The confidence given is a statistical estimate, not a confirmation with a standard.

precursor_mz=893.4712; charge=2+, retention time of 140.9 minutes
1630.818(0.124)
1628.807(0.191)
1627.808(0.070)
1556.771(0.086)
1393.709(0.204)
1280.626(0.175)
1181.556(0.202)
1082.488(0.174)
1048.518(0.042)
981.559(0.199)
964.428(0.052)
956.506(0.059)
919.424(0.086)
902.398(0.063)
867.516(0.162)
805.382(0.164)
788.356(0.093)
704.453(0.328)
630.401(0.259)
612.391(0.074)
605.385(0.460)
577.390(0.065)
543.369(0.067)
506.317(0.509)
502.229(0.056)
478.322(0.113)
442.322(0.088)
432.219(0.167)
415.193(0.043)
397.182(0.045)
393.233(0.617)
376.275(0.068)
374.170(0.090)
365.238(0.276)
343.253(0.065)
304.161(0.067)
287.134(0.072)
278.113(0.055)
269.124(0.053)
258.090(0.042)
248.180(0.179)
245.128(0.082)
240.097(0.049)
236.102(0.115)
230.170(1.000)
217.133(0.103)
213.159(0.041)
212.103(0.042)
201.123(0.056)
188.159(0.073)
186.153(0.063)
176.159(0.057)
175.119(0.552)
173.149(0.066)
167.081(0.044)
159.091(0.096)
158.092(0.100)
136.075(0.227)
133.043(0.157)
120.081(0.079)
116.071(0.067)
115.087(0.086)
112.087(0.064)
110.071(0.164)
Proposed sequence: (+229.16)-YLVVYNPFEQER
Match probability: 99%
Formula: C81[13C]4H125N18[15N]O23
Monoisotopic mass: 1784.9300 Da
Share of listed intensity explained: 72%
Bonds covered: 9 of 11
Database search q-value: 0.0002
Protein match: Alpha-mannosidase 2 (Man2a1, P27046)
Species: Mus musculus
Matched peaks:
mz,ion
112.087,immonium R-NH3
120.081,immonium F
136.075,immonium Y
158.092,y1-NH3
175.119,y1
212.103,int. NP
213.159,int. LV
217.133,int. PF-CO
230.170,tag ion
245.128,int. PF
278.113,int. YN
287.134,y2-NH3
304.161,y2
365.238,a1
374.170,int. PFE
393.233,b1
415.193,y3-NH3
432.219,y3
478.322,a2
502.229,int. PFEQ
506.317,b2
577.390,a3
605.385,b3
704.453,b4
788.356,y6-NH3
805.382,y6
867.516,b5
902.398,y7-NH3
919.424,y7
981.559,b6
1082.488,y8
1181.556,y9
1280.626,y10
1393.709,y11

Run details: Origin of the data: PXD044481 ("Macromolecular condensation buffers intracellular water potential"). The material is from Mus musculus. Sample details: material: primary lung fibroblasts; tmt channels: control, hypoosmotic, hyperosmotic, low temperature, high temperature (duplicates) mixed in one run. The digesting enzyme was trypsin. Data were collected with HCD fragmentation on Q Exactive.